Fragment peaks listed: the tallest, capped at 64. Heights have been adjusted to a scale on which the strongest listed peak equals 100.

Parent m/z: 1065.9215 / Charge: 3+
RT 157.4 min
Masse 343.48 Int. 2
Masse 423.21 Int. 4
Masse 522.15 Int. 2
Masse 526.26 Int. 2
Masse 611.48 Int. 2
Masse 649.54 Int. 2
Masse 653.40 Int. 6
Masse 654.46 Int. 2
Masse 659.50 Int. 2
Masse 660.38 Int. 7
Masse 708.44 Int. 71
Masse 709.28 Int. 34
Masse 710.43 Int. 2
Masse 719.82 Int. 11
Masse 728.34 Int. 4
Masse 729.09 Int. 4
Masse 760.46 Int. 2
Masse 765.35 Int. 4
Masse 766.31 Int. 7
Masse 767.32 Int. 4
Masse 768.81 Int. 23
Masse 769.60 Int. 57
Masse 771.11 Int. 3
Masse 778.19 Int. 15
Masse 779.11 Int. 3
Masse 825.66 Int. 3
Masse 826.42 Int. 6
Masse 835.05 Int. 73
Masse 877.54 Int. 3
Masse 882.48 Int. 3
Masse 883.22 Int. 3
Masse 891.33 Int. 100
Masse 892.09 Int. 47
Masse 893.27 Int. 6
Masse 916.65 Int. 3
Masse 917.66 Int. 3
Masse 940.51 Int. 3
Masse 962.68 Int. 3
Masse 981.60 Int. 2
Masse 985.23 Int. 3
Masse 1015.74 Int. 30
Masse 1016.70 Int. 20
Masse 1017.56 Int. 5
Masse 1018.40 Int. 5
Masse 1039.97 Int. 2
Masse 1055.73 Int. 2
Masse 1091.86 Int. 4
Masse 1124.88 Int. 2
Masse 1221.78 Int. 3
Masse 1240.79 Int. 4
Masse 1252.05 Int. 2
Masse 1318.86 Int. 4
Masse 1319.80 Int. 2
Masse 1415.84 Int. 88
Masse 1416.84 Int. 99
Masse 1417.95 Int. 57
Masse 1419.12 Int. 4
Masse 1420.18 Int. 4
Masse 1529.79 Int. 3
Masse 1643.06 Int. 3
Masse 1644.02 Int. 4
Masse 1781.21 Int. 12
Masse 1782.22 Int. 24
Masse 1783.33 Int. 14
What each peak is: b1 = 343.48 | y13²⁺ = 611.48 | y15²⁺ = 708.44 | b12-H2O²⁺ = 719.82 | y16²⁺ = 765.35 | b13²⁺ = 778.19 | b15²⁺ = 891.33 | b6 = 916.65 | b7 = 1015.74 | b7 iso1 = 1016.70 | y13 = 1221.78 | b9 = 1240.79 | y14 = 1318.86 | y14 iso1 = 1319.80 | y15 = 1415.84 | b15 = 1781.21
Best hit: [+229.1629]-LPFTLDVPQGGTVLIPPPSSTSTAGGLSTR - 90%
Formula: C140[13C]4H236N35[15N]O45
Matched intensity: 40%
Cleavages seen: 9 of 29
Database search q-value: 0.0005
Protein: Nucleoporin protein Ndc1-Nup (PAPYR_6953, A0ABQ8UEA3)
Precursor neutral mass: 3194.743 Da
Residues whose order the peaks leave open: P2-D6, P8-Q9, G10-V13, P18-R30

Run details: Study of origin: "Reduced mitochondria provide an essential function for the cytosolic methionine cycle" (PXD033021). The specimen is from Paratrimastix pyriformis. Conditions of this sample: material: cells; tmt channels: differential centrifugation subcellular fractions (LOPIT). Proteolytic enzyme: trypsin. MS/MS on Orbitrap Fusion, fragmentation by CID. Fragment m/z values are accurate only to about 0.5.